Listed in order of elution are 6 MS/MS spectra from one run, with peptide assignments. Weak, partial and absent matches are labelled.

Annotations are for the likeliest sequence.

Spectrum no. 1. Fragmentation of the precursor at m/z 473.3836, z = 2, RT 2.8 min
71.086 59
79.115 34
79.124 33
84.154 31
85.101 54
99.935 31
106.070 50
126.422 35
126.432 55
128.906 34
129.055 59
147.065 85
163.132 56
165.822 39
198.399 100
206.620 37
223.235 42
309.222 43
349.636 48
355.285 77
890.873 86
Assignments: none made
Putative peptide: no peptide assigned

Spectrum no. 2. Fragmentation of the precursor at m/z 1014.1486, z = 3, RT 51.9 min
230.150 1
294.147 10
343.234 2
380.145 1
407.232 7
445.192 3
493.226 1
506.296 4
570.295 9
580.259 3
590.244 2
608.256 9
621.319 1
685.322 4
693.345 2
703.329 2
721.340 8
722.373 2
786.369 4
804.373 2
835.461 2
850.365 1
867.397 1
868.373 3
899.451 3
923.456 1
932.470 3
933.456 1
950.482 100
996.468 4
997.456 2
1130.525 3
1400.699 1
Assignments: none made
Putative peptide: unassigned

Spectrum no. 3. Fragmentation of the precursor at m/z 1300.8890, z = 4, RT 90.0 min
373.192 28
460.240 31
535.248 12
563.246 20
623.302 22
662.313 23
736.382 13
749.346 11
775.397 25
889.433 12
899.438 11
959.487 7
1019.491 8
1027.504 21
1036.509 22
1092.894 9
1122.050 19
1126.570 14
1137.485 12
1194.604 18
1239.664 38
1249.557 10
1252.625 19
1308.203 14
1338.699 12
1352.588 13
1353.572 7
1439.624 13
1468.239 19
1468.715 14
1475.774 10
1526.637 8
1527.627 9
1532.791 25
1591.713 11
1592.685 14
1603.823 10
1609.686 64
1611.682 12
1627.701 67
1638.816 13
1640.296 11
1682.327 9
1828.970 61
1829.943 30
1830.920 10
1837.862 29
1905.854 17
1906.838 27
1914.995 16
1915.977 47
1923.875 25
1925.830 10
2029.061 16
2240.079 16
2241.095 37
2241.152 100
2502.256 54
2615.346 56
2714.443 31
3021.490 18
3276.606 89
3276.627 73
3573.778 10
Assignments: none made
Putative peptide: not identified

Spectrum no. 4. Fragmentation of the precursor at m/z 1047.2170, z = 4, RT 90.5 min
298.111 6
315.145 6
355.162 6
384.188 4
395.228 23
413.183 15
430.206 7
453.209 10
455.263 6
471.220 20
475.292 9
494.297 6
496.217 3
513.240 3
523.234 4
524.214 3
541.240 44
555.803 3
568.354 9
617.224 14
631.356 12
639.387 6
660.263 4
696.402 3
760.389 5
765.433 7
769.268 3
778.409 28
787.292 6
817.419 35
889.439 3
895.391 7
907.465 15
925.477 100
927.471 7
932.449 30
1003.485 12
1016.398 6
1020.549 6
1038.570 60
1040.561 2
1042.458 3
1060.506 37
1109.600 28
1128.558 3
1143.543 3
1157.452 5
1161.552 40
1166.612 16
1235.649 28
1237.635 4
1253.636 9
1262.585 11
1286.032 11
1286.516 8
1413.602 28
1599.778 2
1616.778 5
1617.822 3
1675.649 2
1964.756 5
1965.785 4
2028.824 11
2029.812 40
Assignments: none made
Putative peptide: unknown

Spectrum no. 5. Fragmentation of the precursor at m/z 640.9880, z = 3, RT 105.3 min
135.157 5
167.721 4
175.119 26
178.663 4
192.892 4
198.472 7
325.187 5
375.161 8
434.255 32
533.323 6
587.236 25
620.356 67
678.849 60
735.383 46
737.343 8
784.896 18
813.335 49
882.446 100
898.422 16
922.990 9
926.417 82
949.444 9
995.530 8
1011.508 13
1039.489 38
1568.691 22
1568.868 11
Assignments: none made
Putative peptide: unidentified

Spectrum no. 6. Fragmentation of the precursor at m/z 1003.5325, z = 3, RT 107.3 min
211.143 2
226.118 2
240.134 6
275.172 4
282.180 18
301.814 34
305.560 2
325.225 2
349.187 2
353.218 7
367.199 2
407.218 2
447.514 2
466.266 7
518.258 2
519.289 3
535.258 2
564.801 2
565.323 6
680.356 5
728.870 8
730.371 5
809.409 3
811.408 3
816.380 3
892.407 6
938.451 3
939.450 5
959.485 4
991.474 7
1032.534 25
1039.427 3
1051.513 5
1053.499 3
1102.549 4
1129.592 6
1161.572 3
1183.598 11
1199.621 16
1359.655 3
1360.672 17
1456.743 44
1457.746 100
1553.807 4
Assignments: none made
Putative peptide: not identified

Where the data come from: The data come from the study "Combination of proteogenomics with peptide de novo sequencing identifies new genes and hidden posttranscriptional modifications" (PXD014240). Source organism: Sordaria macrospora. Sample conditions: strain: R19027 (wild type); genotype: wild type; genome: PRJNA391581; material: mycelium; time: 7 days; medium: BMM liquid medium; method: trypsin digestion, pH 8. Proteins were proteolysed with trypsin.